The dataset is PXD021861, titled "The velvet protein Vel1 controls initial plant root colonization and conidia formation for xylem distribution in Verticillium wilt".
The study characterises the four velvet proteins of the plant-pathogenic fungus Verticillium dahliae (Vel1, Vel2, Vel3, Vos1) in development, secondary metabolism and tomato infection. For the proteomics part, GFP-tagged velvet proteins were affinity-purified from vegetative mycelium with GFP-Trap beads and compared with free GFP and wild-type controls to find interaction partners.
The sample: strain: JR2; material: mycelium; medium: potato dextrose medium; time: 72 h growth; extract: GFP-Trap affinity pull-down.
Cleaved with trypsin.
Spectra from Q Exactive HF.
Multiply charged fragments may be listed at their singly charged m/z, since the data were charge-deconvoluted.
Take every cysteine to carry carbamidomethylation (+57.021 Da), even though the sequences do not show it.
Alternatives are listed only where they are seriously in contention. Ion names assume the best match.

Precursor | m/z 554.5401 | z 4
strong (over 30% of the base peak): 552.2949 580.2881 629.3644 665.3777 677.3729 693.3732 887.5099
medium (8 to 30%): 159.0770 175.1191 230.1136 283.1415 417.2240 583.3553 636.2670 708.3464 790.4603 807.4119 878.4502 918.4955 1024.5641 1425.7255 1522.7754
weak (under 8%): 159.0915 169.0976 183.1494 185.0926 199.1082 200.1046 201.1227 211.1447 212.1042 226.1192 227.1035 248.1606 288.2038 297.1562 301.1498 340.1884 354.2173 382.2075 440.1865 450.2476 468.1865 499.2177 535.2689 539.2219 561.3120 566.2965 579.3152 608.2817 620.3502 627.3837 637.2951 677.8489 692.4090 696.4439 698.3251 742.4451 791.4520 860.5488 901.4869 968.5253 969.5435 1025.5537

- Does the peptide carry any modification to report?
  Modifications to report: none.

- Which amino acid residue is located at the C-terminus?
  Arginine, R.

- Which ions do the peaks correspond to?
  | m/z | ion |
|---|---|
| 175.1191 | y1+ |
| 450.2476 | y4+ |
| 620.3502 | y6+ |
| 677.3729 | y7+ |
| 790.4603 | y8+ |
| 887.5099 | y9+ |
| 1024.5641 | y10+ |
| 677.8489 | y14++ |
| 1425.7255 | y15+ |
| 1522.7754 | y16+ |
| 417.2240 | b3+ |
| 580.2881 | b4+ |
| 693.3732 | b5+ |
| 552.2949 | a4+ |
| 665.3777 | a5+ |
| 159.0770 | internal AS |
| 169.0976 | internal PA |
| 183.1494 | internal IP-CO |
| 200.1046 | internal AGA |
| 211.1447 | internal IP |
| 226.1192 | internal PAG |
| 297.1562 | internal PAGA |
| 499.2177 | internal PAGASD |

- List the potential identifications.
  RPYYIPAGASDHPLGGLGFAR - high, 99%